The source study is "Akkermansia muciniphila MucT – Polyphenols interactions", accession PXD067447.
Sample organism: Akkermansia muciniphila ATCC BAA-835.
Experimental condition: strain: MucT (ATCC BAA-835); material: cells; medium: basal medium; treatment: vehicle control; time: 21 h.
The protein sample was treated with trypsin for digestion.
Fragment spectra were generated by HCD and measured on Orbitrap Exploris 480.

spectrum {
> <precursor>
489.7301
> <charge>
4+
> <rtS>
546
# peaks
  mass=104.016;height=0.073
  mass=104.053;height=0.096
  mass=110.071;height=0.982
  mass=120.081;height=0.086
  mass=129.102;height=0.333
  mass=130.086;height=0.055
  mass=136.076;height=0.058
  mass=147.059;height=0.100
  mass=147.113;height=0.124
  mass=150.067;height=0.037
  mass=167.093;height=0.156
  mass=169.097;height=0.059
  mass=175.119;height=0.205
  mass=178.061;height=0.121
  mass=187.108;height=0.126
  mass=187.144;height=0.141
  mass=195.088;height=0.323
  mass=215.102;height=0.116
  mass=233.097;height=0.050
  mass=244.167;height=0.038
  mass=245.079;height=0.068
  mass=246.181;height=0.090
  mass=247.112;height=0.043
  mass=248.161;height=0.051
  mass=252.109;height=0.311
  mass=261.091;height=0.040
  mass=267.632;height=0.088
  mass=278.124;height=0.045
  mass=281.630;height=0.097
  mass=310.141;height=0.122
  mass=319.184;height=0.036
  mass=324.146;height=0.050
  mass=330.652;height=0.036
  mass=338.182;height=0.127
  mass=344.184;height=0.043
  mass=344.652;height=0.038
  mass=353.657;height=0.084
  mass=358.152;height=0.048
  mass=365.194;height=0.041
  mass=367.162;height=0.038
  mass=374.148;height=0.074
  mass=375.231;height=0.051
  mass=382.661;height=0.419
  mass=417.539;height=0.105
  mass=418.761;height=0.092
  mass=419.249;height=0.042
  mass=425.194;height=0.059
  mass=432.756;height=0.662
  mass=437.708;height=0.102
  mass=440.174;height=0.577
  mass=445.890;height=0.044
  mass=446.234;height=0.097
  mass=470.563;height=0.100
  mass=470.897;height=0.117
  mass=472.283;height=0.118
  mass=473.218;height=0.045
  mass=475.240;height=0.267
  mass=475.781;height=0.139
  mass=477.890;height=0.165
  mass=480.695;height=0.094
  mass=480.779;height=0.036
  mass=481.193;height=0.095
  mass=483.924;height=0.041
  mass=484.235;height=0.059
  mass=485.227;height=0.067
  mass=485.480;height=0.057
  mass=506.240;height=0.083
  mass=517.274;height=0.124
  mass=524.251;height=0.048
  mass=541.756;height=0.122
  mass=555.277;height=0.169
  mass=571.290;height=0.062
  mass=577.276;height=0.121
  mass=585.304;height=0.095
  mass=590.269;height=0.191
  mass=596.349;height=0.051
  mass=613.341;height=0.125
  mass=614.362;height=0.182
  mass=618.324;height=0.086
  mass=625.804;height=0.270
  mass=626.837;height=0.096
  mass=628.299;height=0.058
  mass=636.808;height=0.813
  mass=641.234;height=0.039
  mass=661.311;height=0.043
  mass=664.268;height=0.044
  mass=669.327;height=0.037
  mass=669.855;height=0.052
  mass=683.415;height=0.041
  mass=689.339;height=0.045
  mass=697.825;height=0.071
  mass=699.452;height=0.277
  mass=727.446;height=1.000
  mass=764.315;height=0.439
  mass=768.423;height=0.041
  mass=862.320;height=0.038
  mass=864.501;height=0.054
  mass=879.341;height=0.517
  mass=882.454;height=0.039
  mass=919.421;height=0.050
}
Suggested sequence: [+26.0157]-HNFHGSPAAHGSMMHRR
Probability: 0.50
Also possible: none found
Observed mass: 1954.891 Da
Matched peaks:
ion	m/z
Imm-M	104.053
Imm-H	110.071
Imm-F	120.081
y1	175.119
b2	278.124
b4^2	281.630
b5^2	310.141
b6-H2O^2	344.652
b6^2	353.657
y11^3	417.539
b3	425.194
b8^2	437.708
b9^2	473.218
prec-H2O^4	485.227
prec-NH3^4	485.480
y8^2	506.240
b10^2	541.756
y10^2	577.276
y11^2	625.804
y12^2	669.327
y13^2	697.825